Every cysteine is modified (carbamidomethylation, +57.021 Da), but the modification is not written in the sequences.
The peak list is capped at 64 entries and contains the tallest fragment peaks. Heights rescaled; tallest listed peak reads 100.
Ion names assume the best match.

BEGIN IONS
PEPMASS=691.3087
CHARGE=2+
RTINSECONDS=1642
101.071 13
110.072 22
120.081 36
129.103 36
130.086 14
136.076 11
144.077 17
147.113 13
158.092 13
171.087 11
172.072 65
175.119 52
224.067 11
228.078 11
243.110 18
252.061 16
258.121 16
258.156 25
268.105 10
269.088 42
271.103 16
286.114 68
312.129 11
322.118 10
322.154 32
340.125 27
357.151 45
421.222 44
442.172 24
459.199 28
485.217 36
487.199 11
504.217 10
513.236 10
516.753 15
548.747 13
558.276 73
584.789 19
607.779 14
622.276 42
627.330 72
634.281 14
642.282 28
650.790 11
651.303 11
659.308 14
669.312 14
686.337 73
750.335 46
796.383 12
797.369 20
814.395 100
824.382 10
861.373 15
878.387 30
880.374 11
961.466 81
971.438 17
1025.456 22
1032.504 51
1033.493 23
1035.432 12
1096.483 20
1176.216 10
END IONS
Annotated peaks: 175.12 y1 +R, 322.15 y2 +M(ox), 485.22 y3 +Y, 622.28 y4 +H, 750.34 y5 +Q, 878.39 y6 +Q, 1025.46 y7 +F, 513.24 y7++, 1096.48 y8 +A, 548.75 y8++, 634.28 y10++ +GN, 172.07 b2 +NG, 286.11 b3 +N, 357.15 b4 +A, 504.22 b5 +F, 158.09 y1-NH3, 258.16 y2-CH4SO, 558.28 y4-CH4SO, 686.34 y5-CH4SO, 814.40 y6-CH4SO, 861.37 y6-NH3, 961.47 y7-CH4SO, 1032.50 y8-CH4SO, 516.75 y8-CH4SO++, 268.11 b3-H2O, 269.09 b3-NH3, 340.13 b4-NH3, 487.20 b5-NH3, 880.37 b8-NH3, 144.08 a2, 258.12 a3, 659.31 precursor-CH4SO++, 243.11 internal GNA, 101.07 imm. Q, 110.07 imm. H, 120.08 imm. F, 136.08 imm. Y
Candidate: NGNAFQQHYM(ox)R
Confidence in the match: very strong
Chemical formula: C58H84N20O18S | Calculated mass: 1380.5993 Da | Bonds covered: 10 of 10 | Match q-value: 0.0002 | Protein: Pogo transposable element with ZNF domain (POGZ, Q7Z3K3) | Residues: 630-640 | Protein's organism: Homo sapiens | Neutral mass: 1380.603 Da | Order not fixed by the main ion series: none

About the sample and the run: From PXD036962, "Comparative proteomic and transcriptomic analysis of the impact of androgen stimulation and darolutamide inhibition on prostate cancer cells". The sample material stems from Homo sapiens. Proteolysis was carried out with trypsin. Data were collected with HCD fragmentation on Q Exactive Plus.